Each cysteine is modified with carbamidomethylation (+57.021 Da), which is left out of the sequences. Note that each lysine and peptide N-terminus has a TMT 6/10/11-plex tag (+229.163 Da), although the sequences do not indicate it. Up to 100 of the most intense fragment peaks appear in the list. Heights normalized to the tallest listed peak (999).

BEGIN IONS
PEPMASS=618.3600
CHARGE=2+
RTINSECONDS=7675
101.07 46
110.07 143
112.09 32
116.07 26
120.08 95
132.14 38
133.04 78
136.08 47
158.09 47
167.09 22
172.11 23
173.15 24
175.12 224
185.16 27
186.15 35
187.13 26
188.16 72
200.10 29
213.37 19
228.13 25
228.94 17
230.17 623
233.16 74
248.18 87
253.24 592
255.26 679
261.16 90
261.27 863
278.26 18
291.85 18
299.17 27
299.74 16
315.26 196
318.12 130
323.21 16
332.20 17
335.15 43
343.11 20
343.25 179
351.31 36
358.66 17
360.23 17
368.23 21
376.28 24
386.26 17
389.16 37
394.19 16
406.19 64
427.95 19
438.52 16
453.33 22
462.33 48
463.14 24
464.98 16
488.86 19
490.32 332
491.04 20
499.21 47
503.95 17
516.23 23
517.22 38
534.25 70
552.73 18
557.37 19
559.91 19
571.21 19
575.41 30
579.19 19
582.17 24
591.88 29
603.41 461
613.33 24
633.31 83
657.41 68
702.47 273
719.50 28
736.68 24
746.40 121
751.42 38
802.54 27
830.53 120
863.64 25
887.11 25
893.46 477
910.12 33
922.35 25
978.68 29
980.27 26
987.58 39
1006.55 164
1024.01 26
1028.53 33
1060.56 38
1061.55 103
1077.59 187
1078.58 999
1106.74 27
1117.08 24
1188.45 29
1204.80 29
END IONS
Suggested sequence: IFLVQACR (95%)
Molecular formula: C53[13C]4H95N14[15N]O13S
Precursor mass error: -0.4 ppm
Order not fixed by the main ion series: none
Fragment matches: 101.07 -> immonium Q | 112.09 -> immonium R-NH3 | 120.08 -> immonium F | 133.04 -> immonium C(cam) | 158.09 -> y1-NH3 | 175.12 -> y1 | 230.17 -> tag ion | 299.17 -> internal VQA | 315.26 -> a1 | 318.12 -> y2-NH3 | 335.15 -> y2 | 343.25 -> b1 | 360.23 -> internal FLV | 389.16 -> y3-NH3 | 406.19 -> y3 | 462.33 -> a2 | 490.32 -> b2 | 516.23 -> y4-H2O | 517.22 -> y4-NH3 | 534.25 -> y4 | 575.41 -> a3 | 603.41 -> b3 | 633.31 -> y5 | 702.47 -> b4 | 746.40 -> y6 | 802.54 -> a5 | 830.53 -> b5 | 893.46 -> y7

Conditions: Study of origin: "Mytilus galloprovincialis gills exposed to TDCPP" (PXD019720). Sample: Mytilus galloprovincialis. Sample details: run type: fraction series; material: gills; mixed conditions: control, solvent control (acetone) and TDCPP 10 µg/L at 7 and 28 days; extract: high pH reversed-phase peptide fraction; fraction: fraction 8. Proteolytic enzyme: trypsin. Instrument of acquisition: LTQ Orbitrap Elite.